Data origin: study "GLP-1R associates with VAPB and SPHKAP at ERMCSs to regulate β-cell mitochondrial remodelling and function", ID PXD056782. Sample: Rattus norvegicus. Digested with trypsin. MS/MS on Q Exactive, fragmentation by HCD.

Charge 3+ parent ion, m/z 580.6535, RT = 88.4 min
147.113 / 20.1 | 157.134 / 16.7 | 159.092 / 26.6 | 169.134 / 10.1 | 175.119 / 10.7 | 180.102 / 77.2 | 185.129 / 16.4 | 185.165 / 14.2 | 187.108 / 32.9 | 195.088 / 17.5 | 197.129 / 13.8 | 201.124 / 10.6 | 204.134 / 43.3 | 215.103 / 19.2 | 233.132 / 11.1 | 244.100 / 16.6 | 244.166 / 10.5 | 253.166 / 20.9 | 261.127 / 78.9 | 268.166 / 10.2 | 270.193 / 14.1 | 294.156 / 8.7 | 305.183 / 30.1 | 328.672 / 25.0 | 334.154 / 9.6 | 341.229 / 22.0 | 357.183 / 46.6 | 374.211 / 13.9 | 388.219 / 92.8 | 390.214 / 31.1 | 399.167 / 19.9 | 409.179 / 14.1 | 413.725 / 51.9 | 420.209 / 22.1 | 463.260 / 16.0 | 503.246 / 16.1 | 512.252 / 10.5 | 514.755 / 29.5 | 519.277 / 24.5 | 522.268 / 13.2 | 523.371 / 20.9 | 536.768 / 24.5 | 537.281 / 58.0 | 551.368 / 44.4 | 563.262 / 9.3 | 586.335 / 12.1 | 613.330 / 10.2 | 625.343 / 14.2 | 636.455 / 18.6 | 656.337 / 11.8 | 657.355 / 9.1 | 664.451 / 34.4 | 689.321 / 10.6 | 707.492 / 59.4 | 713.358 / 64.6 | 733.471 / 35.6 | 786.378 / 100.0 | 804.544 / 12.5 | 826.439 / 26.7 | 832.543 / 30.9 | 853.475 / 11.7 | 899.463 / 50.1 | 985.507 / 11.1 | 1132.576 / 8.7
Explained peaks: 147.11 = y1+, 187.11 = y2-NH3+, 204.13 = y2+, 253.17 = b2-NH3+, 270.19 = b2+, 294.16 = int. GHV, 305.18 = y3+, 328.67 = y6++, 341.23 = b3+, 357.18 = y7++, 413.73 = y8++, 420.21 = y4+, 463.26 = y9++, 519.28 = y5+, 523.37 = a5+, 551.37 = b5+, 636.46 = a6+, 656.34 = y6+, 664.45 = b6+, 713.36 = y7+, 826.44 = y8+
Plausible peptides:
* LRAPIIC[+47.9847]VLGHVDTGK: fairly confident
Modified residues: trioxidation on C7
Monoisotopic mass: 1738.9400 Da
Error: -0.8 ppm
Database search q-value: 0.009
Observed mass: 1738.939 Da
Residues whose order the peaks leave open: L1-R2, P4-I5